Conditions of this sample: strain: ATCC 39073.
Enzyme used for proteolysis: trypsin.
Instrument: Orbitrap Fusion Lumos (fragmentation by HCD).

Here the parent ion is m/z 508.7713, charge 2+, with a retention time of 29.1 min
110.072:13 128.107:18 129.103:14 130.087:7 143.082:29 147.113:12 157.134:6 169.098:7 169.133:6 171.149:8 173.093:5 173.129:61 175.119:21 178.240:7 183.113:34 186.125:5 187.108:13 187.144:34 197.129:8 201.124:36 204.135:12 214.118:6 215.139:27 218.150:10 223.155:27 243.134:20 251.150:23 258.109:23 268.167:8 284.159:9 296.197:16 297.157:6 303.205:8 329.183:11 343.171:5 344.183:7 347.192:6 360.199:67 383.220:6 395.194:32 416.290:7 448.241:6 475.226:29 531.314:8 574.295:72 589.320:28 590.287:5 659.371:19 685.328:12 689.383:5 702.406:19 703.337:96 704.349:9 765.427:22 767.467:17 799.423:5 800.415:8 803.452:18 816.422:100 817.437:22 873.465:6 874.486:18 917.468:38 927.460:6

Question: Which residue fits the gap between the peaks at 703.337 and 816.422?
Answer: With a residue mass of 113.084, leucine or isoleucine (L/I) matches the gap of 113.085.

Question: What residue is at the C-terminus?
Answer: Arginine (R).

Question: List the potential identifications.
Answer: VTLEVDGQR
Match confidence: high, 99%
Runners-up: none in contention

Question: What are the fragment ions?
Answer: 173.129: a2; 175.119: y1; 183.113: b2-H2O; 187.144: internal TL-CO; 197.129: internal TL-H2O; 201.124: b2; 215.139: internal TL; 243.134: internal LE; 296.197: b3-H2O; 343.171: y3-NH3; 344.183: internal TLE; 360.199: y3; 475.226: y4; 574.295: y5; 685.328: y6-H2O; 703.337: y6; 816.422: y7; 917.468: y8
Looks chimeric with: AADVGADLVGK [z=2] - 143.082: b2; 147.113: y1; 204.135: y2; 258.109: b3; 303.205: y3; 416.290: y4; 531.314: y5; 659.371: y7; 873.465: y9